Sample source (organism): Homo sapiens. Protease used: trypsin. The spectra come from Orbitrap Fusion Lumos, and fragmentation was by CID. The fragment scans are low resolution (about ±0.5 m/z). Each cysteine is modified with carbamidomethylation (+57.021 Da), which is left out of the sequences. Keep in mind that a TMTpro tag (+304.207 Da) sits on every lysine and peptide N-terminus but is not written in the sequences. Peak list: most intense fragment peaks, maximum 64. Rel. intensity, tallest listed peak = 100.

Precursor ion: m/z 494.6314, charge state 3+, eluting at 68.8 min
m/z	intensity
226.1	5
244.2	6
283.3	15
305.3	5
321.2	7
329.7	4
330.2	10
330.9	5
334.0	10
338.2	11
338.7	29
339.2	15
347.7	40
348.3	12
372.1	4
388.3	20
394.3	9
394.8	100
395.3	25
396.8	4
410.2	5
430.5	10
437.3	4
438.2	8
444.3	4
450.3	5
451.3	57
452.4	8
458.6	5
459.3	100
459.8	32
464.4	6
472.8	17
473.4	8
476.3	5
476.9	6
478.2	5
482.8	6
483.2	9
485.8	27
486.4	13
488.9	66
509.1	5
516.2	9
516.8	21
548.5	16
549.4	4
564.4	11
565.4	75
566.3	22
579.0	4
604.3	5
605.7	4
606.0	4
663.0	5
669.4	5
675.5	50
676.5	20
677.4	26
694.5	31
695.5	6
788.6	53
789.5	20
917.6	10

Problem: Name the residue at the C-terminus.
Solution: Lysine, written K.

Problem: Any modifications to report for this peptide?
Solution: No modifications to list.

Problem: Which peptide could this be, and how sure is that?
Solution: IADAIENK 99%

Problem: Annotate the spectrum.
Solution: 459.3 (b6++); 394.8 (b5++); 565.4 (y2); 488.9 (p-H2O+++); 451.3 (y1); 788.6 (b5); 675.5 (b4); 347.7 (y3++); 694.5 (y3); 677.4 (y3-NH3); 566.3 (y2 iso1); 789.5 (b5 iso1); 548.5 (y2-NH3); 283.3 (y2++); 338.2 (b4++); 917.6 (b6); 516.2 (b7++); 452.4 (y1 iso1); 695.5 (y3 iso1); 450.3 (b6-H2O++); 604.3 (b3); 549.4 (y2-NH3 iso1)